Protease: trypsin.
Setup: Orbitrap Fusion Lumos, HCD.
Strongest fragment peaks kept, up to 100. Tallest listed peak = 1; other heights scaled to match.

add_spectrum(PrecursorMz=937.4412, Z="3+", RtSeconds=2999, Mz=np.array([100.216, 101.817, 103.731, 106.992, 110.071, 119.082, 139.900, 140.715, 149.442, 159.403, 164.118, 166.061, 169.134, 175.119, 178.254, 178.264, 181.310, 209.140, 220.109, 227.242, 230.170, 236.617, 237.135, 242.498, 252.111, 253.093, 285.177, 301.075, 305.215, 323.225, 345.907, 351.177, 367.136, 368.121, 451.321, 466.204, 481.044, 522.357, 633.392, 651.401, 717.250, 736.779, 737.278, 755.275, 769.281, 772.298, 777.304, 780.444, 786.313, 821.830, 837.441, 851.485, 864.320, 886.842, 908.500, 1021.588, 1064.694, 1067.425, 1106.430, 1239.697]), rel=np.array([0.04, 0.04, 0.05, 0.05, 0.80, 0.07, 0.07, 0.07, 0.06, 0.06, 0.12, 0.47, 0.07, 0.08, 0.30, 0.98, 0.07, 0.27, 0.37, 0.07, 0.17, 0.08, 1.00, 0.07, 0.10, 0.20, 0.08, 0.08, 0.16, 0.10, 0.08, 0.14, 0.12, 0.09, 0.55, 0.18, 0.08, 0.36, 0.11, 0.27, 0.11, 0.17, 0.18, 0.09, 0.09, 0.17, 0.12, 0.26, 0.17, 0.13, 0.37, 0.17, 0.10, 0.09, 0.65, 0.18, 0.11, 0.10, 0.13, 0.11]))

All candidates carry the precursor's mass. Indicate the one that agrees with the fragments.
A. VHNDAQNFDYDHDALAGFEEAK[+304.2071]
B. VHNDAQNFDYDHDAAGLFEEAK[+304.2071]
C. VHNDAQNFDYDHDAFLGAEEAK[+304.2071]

C - VHNDAQNFDYDHDAFLGAEEAK[+304.2071].

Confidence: 0.99
Fragment matches:
ion	m/z
b2	237.14
H immonium	110.07
y6	908.50
y1	451.32
y2	522.36
y3	651.40
a2	209.14
y4	780.44
internal DH	253.09
b4	466.20
y7	1021.59
b13(2+)	786.31
y5	851.49
tag ion	305.22
b3	351.18
b14(2+)	821.83
internal HND	367.14
b13-H2O(2+)	777.30
y9	1239.70
y3-H2O	633.39
internal HN	252.11
internal DHD	368.12